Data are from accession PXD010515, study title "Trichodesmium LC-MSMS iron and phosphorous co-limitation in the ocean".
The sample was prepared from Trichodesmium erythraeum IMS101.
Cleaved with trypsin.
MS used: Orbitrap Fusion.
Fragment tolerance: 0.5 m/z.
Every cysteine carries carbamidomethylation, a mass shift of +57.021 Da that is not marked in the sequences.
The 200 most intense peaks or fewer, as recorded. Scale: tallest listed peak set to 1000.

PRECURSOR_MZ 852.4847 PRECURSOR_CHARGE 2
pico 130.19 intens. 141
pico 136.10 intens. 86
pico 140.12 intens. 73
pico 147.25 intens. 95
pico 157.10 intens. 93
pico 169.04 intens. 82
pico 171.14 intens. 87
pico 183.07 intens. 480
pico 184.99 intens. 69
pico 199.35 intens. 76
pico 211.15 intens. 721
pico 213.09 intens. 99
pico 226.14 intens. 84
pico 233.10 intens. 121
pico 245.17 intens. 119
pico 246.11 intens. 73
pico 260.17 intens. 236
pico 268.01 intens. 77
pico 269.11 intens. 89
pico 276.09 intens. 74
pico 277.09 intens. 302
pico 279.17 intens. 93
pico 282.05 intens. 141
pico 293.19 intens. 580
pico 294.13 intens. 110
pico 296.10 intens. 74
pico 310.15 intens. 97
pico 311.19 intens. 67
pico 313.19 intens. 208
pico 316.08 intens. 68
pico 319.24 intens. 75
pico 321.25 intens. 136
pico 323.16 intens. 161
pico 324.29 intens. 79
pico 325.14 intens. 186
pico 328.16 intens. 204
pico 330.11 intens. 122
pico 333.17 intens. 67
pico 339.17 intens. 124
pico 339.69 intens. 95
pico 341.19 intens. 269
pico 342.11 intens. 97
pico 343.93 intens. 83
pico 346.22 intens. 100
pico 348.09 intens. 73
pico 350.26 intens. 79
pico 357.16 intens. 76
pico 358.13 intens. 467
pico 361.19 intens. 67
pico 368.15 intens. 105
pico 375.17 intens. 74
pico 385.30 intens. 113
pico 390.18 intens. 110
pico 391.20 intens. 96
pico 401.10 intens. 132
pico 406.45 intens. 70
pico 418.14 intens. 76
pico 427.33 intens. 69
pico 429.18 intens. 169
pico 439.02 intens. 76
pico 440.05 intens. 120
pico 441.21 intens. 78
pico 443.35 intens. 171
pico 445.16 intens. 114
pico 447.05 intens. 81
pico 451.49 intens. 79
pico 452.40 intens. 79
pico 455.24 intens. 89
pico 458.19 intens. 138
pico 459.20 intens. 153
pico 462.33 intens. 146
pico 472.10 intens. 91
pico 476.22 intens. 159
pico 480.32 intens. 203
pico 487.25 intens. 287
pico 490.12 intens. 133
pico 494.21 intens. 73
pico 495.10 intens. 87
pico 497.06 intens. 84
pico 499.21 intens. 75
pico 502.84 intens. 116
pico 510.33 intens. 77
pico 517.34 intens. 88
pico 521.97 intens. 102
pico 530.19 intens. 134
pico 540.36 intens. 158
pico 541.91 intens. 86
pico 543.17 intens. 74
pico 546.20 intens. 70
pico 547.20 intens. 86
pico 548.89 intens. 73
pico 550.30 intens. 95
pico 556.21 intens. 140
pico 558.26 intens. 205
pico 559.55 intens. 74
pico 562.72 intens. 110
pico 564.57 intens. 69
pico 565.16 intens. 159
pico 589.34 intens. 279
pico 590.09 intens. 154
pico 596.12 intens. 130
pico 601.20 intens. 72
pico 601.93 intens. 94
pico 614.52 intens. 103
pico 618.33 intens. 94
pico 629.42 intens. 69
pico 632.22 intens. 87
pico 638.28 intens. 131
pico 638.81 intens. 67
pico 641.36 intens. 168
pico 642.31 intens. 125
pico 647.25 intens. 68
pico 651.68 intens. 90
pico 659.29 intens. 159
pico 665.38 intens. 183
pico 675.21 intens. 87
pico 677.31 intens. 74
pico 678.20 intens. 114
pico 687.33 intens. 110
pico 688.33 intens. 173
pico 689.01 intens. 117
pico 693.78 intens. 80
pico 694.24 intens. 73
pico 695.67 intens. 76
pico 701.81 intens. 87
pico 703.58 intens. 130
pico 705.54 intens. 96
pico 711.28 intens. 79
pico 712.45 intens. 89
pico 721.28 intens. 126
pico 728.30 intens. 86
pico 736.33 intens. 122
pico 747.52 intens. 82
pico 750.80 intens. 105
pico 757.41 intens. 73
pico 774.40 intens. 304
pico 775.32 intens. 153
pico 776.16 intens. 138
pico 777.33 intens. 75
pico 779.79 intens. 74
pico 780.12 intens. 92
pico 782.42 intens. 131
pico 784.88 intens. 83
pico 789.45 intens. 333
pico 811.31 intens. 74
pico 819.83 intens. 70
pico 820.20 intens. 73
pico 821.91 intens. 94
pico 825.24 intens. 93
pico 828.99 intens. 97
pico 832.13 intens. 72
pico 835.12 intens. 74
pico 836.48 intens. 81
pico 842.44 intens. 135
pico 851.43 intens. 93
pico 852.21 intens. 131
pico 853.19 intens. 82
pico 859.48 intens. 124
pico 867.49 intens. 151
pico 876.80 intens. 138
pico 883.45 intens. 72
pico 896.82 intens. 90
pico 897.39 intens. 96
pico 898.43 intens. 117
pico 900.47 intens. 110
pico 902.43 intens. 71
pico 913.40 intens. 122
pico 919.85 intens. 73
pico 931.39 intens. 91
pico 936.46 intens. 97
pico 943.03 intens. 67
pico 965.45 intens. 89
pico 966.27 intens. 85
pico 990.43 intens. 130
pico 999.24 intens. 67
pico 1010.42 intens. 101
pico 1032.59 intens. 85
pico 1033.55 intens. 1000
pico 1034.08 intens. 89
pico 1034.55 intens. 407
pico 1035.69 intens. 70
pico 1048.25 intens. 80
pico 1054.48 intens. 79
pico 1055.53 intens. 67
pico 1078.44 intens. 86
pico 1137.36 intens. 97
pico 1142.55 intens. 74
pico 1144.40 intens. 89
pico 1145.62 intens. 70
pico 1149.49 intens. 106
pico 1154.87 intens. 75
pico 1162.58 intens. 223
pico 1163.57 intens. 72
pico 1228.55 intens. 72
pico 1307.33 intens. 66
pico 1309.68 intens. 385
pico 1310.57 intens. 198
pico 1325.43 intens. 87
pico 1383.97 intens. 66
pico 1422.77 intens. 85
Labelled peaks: 260.17 is y2 +IK; 375.17 is y3 +D; 476.22 is y4 +T; 589.34 is y5 +L; 688.33 is y6 +V; 789.45 is y7 +T; 936.46 is y8 +F; 1033.55 is y9 +P; 1162.58 is y10 +E; 1309.68 is y11 +F; 1422.77 is y12 +L; 357.16 is y3-18; 358.13 is y3-17; 459.20 is y4-17; 157.10 is a2; 1163.57 is y10 iso1; 1310.57 is y11 iso1
Peptide matches:
#1 IAPLFEPFTVLTDIK (confidence 99%)
Molecular formula: C83H130N16O22
Calculated monoisotopic mass: 1702.9546 Da
Precursor error: +0.2 ppm
Cleavages seen: 11 of 14
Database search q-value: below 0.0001
Species: Trichodesmium erythraeum
Observed mass: 1702.955 Da